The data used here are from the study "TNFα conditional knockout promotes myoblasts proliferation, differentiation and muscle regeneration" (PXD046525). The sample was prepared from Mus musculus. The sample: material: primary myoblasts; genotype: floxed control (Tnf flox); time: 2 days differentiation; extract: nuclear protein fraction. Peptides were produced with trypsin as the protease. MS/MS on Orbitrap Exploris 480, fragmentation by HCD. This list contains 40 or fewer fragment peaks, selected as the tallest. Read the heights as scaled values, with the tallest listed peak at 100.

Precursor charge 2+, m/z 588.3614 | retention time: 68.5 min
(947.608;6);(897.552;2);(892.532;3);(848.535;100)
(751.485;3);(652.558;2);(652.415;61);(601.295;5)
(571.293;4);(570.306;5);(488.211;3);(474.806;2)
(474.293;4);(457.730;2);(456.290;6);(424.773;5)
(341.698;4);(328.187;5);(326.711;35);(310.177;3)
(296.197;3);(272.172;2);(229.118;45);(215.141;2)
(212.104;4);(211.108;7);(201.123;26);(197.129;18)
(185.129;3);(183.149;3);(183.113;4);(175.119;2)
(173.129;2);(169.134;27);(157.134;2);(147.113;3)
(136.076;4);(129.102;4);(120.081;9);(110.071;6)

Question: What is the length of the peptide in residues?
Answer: The peptide has 11 residues.

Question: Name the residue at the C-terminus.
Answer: Arginine, symbol R.

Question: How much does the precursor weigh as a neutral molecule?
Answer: 1174.708 Da. Working: subtract the proton mass 1.00728 from the m/z, then multiply by 2.

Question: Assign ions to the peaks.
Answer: 175.119 -> y1 | 272.172 -> y2 | 456.290 -> y4 | 652.415 -> y6 | 326.711 -> y6^2 | 751.485 -> y7 | 848.535 -> y8 | 424.773 -> y8^2 | 947.608 -> y9 | 229.118 -> b2 | 328.187 -> b3 | 211.108 -> b2-H2O | 310.177 -> b3-H2O | 201.123 -> a2 | 157.134 -> int(AL-CO) | 169.134 -> int(VP-CO) | 185.129 -> int(AL) | 197.129 -> int(VP) | 296.197 -> int(VVP)

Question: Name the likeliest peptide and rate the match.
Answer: EVVPVPVALPR
Match probability: 0.99

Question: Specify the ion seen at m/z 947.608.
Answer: The peak at m/z 947.608 comes from y9, that is, the last 9 residues (VPVPVALPR), charge 1+.

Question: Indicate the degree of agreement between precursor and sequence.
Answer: The deviation from the calculated m/z of 588.3610 is +0.7 ppm.

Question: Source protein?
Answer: Titin (Ttn, A2ASS6), residues 10997 to 11007.